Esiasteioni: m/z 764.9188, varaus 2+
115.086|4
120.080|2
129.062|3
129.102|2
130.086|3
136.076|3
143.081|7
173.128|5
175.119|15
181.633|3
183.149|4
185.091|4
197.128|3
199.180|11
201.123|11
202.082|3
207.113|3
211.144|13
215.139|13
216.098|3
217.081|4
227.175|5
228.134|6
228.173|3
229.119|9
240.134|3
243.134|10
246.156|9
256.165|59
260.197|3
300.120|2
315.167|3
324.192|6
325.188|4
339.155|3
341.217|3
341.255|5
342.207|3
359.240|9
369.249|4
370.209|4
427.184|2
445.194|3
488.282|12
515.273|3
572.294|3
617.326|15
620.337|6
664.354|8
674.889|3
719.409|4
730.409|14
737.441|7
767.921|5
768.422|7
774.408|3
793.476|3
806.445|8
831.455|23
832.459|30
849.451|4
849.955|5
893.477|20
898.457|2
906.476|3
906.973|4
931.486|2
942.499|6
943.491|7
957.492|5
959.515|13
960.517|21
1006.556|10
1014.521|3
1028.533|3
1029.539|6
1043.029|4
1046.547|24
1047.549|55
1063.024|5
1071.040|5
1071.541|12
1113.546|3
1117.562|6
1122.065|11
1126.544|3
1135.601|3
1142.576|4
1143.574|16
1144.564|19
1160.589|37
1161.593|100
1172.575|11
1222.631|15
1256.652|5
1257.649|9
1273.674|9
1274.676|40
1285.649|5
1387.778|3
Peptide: AAIINSQTIEEIAR
Confidence: confident
Modified residues: none
Formula: C65H113N19O23
Bonds covered: 12 of 13
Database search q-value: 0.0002
Residues the ladder does not order: none
Ion assignments: 115.086 a2+, 143.081 b2+, 175.119 y1+, 228.173 a3+, 246.156 y2+, 256.165 b3+, 315.167 int. INS, 341.217 int. IIN, 341.255 a4+, 359.240 y3+, 369.249 b4+, 488.282 y4+, 617.326 y5+, 730.409 y6+, 831.455 y7+, 959.515 y8+, 1028.533 y9-H2O+, 1046.547 y9+, 1142.576 y10-H2O+, 1160.589 y10+, 1256.652 y11-NH3+, 1273.674 y11+

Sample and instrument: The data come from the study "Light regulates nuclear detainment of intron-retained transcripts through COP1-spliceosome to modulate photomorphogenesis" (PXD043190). Sample origin: Arabidopsis thaliana. Conditions of this sample: genotype: DCS3 overexpression (HA tag); treatment: immunoprecipitation bait DCS3 (HA tag). The sample was digested using trypsin. MS2 spectra: HCD, acquired on Orbitrap Fusion.